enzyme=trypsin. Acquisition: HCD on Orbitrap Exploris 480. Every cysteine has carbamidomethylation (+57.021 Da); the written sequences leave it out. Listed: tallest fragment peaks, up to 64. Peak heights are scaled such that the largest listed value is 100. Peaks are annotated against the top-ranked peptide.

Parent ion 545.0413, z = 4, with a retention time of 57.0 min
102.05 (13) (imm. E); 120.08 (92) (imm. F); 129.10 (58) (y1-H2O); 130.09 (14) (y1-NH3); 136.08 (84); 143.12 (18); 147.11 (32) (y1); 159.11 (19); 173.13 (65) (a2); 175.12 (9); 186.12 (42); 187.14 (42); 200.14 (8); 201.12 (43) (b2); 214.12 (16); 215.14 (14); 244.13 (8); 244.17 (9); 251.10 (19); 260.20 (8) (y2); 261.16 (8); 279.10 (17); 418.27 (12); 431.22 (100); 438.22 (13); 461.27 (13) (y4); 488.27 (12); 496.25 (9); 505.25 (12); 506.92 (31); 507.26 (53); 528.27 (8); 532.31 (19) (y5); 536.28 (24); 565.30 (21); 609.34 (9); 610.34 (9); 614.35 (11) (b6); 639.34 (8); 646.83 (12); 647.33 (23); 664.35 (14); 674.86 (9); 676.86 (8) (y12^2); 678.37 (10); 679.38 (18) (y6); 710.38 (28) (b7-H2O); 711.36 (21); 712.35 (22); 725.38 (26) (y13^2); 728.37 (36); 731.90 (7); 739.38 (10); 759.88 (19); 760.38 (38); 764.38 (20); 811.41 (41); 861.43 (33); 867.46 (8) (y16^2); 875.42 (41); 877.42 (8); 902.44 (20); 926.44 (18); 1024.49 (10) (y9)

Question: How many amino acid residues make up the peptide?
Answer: The peptide has 20 residues.

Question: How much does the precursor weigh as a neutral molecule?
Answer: By the relation M = (m/z − 1.00728) × 4, M is 2176.136 Da.

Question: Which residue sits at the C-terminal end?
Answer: The residue is lysine (K).

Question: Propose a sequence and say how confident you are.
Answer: SIDKAVNPSIKDTEFASNIK
Chance of being right: 0.99

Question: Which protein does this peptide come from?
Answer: DUF4836 family protein (DWZ32_06560, A0AB37ME90, Bacteroides intestinalis), residues 419 to 438; number of other genes with the same peptide: 4.